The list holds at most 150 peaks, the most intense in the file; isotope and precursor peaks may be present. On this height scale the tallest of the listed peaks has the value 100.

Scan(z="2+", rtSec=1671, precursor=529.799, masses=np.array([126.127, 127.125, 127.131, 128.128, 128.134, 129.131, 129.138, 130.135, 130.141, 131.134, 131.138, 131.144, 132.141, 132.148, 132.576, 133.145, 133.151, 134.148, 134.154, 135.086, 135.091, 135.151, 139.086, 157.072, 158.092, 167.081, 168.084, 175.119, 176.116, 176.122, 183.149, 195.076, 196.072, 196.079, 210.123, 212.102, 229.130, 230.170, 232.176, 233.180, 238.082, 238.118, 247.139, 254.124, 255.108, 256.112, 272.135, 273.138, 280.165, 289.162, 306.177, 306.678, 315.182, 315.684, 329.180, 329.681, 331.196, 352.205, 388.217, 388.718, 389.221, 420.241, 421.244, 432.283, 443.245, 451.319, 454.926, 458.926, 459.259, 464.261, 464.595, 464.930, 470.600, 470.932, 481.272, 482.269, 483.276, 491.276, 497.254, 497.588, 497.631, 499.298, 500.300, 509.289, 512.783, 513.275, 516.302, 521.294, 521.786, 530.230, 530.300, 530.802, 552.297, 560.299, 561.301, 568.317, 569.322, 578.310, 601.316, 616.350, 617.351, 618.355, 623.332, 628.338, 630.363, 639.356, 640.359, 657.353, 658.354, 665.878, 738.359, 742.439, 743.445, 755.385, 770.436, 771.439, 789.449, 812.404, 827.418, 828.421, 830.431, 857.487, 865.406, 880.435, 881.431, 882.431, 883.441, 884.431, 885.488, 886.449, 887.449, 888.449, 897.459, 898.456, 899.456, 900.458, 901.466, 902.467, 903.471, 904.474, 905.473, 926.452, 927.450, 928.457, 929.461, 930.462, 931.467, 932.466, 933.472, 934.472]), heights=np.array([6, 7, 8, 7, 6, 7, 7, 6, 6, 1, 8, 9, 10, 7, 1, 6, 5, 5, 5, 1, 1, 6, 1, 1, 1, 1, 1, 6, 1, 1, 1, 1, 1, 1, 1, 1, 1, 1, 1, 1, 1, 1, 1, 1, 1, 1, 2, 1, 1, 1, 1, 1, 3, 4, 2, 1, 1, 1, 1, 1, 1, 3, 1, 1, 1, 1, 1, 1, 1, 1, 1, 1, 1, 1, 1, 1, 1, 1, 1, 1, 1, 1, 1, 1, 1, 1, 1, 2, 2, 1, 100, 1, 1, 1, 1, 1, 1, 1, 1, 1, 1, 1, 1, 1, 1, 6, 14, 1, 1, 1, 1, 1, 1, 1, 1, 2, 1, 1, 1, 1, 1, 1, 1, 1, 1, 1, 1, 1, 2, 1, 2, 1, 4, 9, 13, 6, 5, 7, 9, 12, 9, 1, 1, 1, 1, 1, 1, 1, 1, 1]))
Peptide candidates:
#1 [TMTpro]-DAS[Dehydrated]PINR (highly likely)
Elemental formula: C39[13C]7H76N12[15N]2O14
Explained intensity: 37%
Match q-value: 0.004
Protein: Serine/threonine-protein kinase PRP4 homolog (PRP4K, Q13523)
Location: 429-435
Species: Homo sapiens
What each peak is: 175.119 = y1, 289.162 = y2, 499.298 = y4, 568.317 = y5, 639.356 = y6, 420.241 = b1, 491.276 = b2, 560.299 = b3, 657.353 = b4, 770.436 = b5, 158.092 = y1-NH3, 272.135 = y2-NH3, 482.269 = y4-NH3, 742.439 = a5, 126.127 = reporter ion, 127.125 = reporter ion, 127.131 = reporter ion, 128.128 = reporter ion, 128.134 = reporter ion, 129.131 = reporter ion, 129.138 = reporter ion, 130.135 = reporter ion, 130.141 = reporter ion, 131.134 = reporter ion, 131.138 = reporter ion, 131.144 = reporter ion, 132.141 = reporter ion, 132.148 = reporter ion, 133.145 = reporter ion, 133.151 = reporter ion, 134.148 = reporter ion, 134.154 = reporter ion, 135.151 = reporter ion, 176.122 = y1+i, 273.138 = y2-NH3+i, 421.244 = b1+i, 500.300 = y4+i

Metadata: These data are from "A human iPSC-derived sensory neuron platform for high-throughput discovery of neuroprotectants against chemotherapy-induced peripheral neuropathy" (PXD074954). Sampled organism(s): Homo sapiens. Experimental condition: run type: fraction series; extract: Fe-NTA phosphopeptide enrichment; fraction: 17. The peptides come from proteins digested with trypsin. Mass spectrometer Orbitrap Ascend, fragmentation HCD.